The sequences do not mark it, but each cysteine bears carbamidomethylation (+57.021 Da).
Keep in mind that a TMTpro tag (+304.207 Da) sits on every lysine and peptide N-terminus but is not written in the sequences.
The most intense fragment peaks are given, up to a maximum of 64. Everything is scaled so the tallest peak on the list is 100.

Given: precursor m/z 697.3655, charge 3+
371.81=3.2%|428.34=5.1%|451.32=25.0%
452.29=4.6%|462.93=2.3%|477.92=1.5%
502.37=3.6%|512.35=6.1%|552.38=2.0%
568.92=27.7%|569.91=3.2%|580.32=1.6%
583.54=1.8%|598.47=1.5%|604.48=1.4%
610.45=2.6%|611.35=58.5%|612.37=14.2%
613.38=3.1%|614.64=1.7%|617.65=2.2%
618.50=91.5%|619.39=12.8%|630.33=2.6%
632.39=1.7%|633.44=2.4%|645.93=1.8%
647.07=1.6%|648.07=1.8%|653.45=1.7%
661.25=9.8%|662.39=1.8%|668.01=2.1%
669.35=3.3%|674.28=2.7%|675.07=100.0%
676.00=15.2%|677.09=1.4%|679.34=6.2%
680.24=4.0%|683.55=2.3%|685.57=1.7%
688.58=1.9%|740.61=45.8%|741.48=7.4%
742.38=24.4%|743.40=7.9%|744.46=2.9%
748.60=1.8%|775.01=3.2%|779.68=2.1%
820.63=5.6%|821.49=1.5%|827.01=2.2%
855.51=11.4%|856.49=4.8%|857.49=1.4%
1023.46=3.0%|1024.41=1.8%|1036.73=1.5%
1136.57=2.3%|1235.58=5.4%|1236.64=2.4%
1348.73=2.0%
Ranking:
* DDMDLELVLMCK - near certain, 99%
Modified residues: only the fixed ones
Calculated monoisotopic mass: 2089.0755 Da
Intensity explained: 78%
Bonds covered: 6 of 11
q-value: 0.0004
Organism: Homo sapiens
Measured neutral mass: 2089.075 Da
Stretches of unproven order: D1-E6
Explained peaks: 371.81 y3++ | 428.34 y4++ | 451.32 y1+ | 452.29 y1+ M+1 | 512.35 b6++ | 568.92 b7++ | 611.35 y2+ | 612.37 y2+ M+1 | 618.50 b8++ | 675.07 b9++ | 740.61 b10++ | 742.38 y3+ | 743.40 y3+ M+1 | 820.63 b11++ | 827.01 y11-H2O++ | 855.51 y4+ | 856.49 y4+ M+1 | 1023.46 b6+ | 1024.41 b6+ M+1 | 1136.57 b7+ | 1235.58 b8+ | 1236.64 b8+ M+1 | 1348.73 b9+

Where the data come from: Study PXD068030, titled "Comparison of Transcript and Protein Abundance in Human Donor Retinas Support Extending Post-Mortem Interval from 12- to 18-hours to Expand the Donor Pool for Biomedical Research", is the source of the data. Sample origin: Homo sapiens. Digest: trypsin. The measurements used Orbitrap Eclipse as the mass spectrometer and CID for fragmentation. Expect fragment mass errors of up to 0.5 m/z.